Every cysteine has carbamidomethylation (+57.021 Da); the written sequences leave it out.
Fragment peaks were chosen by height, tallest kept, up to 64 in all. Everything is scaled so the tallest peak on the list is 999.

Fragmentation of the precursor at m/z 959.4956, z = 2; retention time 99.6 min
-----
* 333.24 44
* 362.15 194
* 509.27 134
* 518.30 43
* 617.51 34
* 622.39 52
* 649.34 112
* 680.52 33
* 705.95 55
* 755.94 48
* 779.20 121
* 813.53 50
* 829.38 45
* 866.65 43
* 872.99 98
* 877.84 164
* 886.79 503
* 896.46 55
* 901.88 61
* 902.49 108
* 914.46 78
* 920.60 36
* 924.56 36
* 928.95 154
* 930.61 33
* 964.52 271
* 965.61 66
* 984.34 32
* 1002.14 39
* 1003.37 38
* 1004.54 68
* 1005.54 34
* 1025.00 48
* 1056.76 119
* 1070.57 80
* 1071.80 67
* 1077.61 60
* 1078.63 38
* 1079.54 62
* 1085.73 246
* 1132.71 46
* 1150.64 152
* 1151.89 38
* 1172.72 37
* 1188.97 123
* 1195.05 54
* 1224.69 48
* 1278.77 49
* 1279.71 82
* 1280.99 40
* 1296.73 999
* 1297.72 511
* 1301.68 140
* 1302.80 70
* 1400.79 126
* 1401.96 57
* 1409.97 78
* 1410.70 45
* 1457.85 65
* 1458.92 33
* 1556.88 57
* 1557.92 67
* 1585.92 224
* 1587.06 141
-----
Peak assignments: y2 at 333.24; b3 at 362.15; b4 at 509.27; y4 at 518.30; y5 at 617.51; b5 at 622.39; y13^2 at 779.20; b15^2 at 886.79; y8-18 at 896.46; y8 at 914.46; b8 at 1004.54; b8 13C at 1005.54; y9 at 1070.57; b10 at 1172.72; y11-18 at 1278.77; y11-17 at 1279.71; y11 at 1296.73; y11 13C at 1297.72; b11 at 1301.68; b11 13C at 1302.80; b12 at 1400.79; b12 13C at 1401.96; b13 at 1457.85; b13 13C at 1458.92; y13 at 1556.88; a14 at 1557.92; b14 at 1585.92; b14 13C at 1587.06
Proposed sequence: DFVFIPERPAEVGKWQ
Estimated probability: 99%
PTMs: none
Calculated mass: 1916.9785 Da
Intensity explained: 60%
Bonds covered: 11 of 15
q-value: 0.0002
Protein match: ATP-dependent 6-phosphofructokinase (pfk1, O42938)
Location: 405-420
Neutral mass: 1916.977 Da

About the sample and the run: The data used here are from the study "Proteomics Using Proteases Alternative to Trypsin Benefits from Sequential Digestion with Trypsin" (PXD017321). The analysed material came from Schizosaccharomyces pombe OY26. Sample conditions: strain: oy26; material: whole cell lysate; extract: in-gel digest with AspN. The protease here was Asp-N. The spectra come from LTQ Orbitrap Elite, and fragmentation was by CID. Low-resolution MS/MS; allow 0.5 m/z on fragment masses.